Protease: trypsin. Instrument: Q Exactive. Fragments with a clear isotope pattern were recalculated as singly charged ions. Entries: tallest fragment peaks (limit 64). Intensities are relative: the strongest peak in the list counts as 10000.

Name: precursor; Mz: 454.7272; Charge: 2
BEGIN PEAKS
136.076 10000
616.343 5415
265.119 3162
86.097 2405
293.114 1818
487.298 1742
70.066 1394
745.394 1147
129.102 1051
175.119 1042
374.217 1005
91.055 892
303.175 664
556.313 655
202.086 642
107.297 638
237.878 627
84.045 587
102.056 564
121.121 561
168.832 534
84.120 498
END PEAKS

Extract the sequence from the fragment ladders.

Converting the precursor at m/z 454.7272 (2+) to neutral mass gives 907.440 Da.

y ions: C-terminus first, starting mass water plus a proton (19.018):
y1 175.119: +156.101 = R
y2 303.175: +128.056 = Q
y3 374.217: +71.042 = A
y4 487.298: +113.081 = L/I
y5 616.343: +129.045 = E
y6 745.394: +129.051 = E
Gap between the last y ion and the whole peptide (MH+): 163.05 = Y

Matched peptide: YEEIAQR. Calculated mass: 907.440 Da. These steps cannot tell L from I.

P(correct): 99%
Peak identities:
ion	m/z
y1	175.119
y2	303.175
y3	374.217
y4	487.298
y5	616.343
y6	745.394
b2	293.114
a2	265.119
imm(E-18)	84.045
imm(L/I)	86.097
imm(E)	102.056
imm(Y)	136.076